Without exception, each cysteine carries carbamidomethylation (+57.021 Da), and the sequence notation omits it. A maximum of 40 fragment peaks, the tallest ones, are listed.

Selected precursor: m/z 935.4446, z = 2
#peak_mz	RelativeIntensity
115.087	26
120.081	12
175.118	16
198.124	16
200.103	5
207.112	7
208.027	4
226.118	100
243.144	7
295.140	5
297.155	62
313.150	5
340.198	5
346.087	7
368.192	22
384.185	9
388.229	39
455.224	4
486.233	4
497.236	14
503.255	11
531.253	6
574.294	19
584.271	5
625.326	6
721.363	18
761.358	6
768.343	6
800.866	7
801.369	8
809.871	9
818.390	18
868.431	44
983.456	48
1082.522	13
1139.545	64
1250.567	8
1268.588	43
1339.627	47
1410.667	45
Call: FSPQAAEGVDFFADNVR (confidence 99%)
Precursor mass error: +2.8 ppm
Intensity explained: 89%
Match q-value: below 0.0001
Order taken from the database: F1-S2, P3-Q4, N15-V16
Interpreted peaks: 175.118 [y1] | 388.229 [y3] | 503.255 [y4] | 574.294 [y5] | 721.363 [y6] | 868.431 [y7] | 983.456 [y8] | 1082.522 [y9] | 1139.545 [y10] | 1268.588 [y11] | 1339.627 [y12] | 1410.667 [y13] | 818.390 [y15^2+] | 531.253 [b5] | 486.233 [y4-NH3] | 1250.567 [y11-H2O] | 809.871 [y15-NH3^2+] | 207.112 [a2] | 198.124 [int PQ-CO] | 200.103 [int QA] | 226.118 [int PQ] | 295.140 [int SPQ-H2O] | 297.155 [int PQA] | 313.150 [int SPQ] | 368.192 [int PQAA] | 384.185 [int SPQA] | 497.236 [int PQAAE] | 120.081 [imm(F)]

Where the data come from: The proteins were cleaved with trypsin. Data were collected with HCD fragmentation on Q Exactive.